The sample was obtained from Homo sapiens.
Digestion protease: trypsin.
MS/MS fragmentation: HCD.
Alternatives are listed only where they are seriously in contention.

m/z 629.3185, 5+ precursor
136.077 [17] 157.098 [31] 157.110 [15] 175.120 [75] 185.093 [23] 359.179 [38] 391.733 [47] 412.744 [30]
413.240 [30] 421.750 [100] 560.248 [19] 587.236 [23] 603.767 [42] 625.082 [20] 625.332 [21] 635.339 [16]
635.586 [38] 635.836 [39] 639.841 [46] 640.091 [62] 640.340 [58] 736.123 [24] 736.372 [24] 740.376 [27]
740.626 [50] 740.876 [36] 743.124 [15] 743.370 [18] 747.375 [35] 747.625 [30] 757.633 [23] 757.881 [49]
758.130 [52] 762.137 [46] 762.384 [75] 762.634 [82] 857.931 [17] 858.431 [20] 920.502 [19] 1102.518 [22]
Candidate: PSAESDMGTRRDYIMAKYVEHRFARR (0.60)
Fragment assignments:
- 136.08: immonium Y
- 157.10: a2
- 157.11: y1-H2O
- 175.12: y1
- 185.09: b2
- 413.24: y6-NH3++
- 421.75: y6++
- 587.24: b6
- 920.50: y14++